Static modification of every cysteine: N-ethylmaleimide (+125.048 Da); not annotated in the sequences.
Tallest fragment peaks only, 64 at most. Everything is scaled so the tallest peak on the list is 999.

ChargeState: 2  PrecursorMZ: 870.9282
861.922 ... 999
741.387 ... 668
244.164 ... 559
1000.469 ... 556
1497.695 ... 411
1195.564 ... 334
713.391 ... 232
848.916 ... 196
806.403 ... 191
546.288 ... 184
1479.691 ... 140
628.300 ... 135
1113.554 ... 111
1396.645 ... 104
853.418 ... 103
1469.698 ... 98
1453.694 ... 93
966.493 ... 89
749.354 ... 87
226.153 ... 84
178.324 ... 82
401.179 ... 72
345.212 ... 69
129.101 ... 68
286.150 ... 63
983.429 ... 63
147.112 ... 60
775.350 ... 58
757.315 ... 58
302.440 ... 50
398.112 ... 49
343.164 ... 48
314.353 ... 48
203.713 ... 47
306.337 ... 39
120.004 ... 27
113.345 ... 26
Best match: ERDVQLPQNDSNTPK (99%)
Molecular formula: C71H117N23O28
Theoretical neutral mass: 1739.8438 Da
Explained intensity: 86%
Bond coverage: 10 of 14
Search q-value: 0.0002
Measured neutral mass: 1739.842 Da
Ions assigned:
ion	m/z
y1-H2O	129.101
y1	147.112
y2-H2O	226.153
y2	244.164
b2	286.150
y3	345.212
b3	401.179
y5	546.288
b5	628.300
a6	713.391
b6	741.387
b13++	749.354
y7	775.350
y14++	806.403
precursor-H2O++	861.922
b8	966.493
y9-NH3	983.429
y9	1000.469
y10	1113.554
b10	1195.564
b12	1396.645
a13	1469.698
b13-H2O	1479.691
b13	1497.695

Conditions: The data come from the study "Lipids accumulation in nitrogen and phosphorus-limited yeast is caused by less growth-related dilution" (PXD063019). The study's record names Yarrowia lipolytica and Rhodotorula toruloides. Sample conditions: strain: IFO0880; material: cells; method: label-free data-dependent acquisition, Orbitrap Fusion Lumos. Peptides were produced with trypsin as the protease. Peptides were fragmented with HCD.